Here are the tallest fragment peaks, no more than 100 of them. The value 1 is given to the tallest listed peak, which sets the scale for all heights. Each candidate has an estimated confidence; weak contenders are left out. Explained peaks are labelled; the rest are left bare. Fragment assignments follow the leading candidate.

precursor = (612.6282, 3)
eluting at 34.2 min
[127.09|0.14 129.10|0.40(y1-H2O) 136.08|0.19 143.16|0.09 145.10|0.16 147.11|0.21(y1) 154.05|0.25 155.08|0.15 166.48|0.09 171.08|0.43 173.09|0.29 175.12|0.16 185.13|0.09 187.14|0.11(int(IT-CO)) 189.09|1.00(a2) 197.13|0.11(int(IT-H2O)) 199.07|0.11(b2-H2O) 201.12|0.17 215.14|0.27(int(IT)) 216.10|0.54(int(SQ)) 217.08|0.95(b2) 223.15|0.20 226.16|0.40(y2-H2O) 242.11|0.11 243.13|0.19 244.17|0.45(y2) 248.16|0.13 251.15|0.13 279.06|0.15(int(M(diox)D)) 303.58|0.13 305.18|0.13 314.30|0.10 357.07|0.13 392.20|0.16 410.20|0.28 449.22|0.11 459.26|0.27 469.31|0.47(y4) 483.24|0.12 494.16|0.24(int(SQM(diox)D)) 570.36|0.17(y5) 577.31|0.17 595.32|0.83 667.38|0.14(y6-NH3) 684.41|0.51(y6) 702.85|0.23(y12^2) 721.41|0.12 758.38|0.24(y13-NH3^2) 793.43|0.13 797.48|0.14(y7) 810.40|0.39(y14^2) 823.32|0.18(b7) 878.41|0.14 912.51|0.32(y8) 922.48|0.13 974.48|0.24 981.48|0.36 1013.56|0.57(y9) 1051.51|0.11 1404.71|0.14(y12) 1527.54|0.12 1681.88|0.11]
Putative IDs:
1) SESQM(diox)DITDINTPKPK (prob. 85%)
2) none of these (prob. 15%)
Modifications: dioxidation on M5 | Elemental formula: C75H126N20O31S | Error: +0.5 ppm | Share of listed intensity explained: 55% | Bonds covered: 10 of 15 | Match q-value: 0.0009 | Stretches of unproven order: S1-E2, S3-Q4, M5-I7, P13-K14

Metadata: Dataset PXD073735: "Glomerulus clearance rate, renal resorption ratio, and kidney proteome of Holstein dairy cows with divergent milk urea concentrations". organism=Bos taurus. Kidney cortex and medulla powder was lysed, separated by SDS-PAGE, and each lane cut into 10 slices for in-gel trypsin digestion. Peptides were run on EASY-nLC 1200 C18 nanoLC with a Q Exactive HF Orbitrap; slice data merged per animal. Recorded for this sample: strain: German Holstein; material: kidney cortex and medulla; medium: total mixed ration, 15% crude protein. Cleavage enzyme: trypsin. Acquired on Q Exactive HF.